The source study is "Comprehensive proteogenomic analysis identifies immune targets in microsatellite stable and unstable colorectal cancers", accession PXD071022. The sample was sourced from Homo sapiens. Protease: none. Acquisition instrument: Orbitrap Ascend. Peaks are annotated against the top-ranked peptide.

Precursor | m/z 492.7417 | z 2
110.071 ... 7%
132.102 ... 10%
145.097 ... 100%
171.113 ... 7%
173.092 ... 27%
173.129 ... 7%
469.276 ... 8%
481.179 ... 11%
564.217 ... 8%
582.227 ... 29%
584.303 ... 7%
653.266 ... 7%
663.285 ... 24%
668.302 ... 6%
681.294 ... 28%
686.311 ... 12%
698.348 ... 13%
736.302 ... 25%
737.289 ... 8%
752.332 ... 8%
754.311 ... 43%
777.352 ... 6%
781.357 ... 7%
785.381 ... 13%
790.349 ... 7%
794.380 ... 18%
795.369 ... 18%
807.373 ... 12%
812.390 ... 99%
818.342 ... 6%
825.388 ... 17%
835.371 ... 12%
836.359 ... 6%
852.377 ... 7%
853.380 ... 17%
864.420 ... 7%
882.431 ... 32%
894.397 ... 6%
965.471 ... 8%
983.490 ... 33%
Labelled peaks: 145.097 = a2, 812.390 = y7, 754.311 = b7, 173.092 = b2, 736.302 = b7-H2O, 795.369 = y7-NH3, 794.380 = y7-H2O, 853.380 = b8, 825.388 = a8, 698.348 = y6, 835.371 = b8-H2O, 481.179 = int NNDH, 132.102 = y1, 737.289 = b7-NH3, 469.276 = y4, 110.071 = immonium H, 653.266 = b6, 584.303 = y5, 836.359 = b8-NH3
Candidate: TANNDHTVL [99%]
Modified residues: none
Precursor mass error: +1.6 ppm
Bonds covered: 7 of 8
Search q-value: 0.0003
Protein: Ankyrin repeat domain-containing protein 17 (ANKRD17, O75179)
Species: Homo sapiens